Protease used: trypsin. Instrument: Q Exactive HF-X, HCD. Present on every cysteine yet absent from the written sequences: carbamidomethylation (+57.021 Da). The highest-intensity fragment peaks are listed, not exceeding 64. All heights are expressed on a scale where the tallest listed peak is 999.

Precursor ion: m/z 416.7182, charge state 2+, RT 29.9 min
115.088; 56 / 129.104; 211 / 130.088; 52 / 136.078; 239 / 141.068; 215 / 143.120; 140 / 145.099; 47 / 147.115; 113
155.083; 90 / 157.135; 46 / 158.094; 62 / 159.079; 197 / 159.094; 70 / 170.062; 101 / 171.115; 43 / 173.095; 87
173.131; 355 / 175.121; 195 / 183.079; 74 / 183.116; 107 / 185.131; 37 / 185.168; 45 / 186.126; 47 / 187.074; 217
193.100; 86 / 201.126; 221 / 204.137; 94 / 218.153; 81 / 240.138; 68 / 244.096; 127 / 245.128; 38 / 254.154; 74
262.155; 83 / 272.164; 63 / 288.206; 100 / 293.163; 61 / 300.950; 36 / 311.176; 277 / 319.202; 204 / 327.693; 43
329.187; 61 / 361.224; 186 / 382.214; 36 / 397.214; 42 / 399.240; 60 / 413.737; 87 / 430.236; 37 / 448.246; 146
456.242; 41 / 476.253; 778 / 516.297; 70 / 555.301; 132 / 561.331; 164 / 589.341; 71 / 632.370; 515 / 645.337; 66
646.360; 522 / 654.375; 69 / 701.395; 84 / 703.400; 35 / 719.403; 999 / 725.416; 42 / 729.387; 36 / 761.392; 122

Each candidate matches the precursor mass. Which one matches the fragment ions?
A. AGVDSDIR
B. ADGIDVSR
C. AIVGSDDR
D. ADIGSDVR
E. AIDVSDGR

Choice B (ADGIDVSR).

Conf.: firm
Matched peaks: y1 +R = 175.12, y2 +S = 262.16, y3 +V = 361.22, y4 +D = 476.25, y5 +I = 589.34, y6 +G = 646.36, y7 +D = 761.39, b2 +AD = 187.07, b3 +G = 244.10, y1-17 = 158.09, y2-17 = 245.13, a2 = 159.08
Likely also present: ISAIETAK [z=2] - y1 = 147.12, b2 = 201.13, y2 = 218.15, b3 = 272.16, y3 = 319.20, y4 = 448.25, y5 = 561.33, y6 = 632.37, y7 = 719.40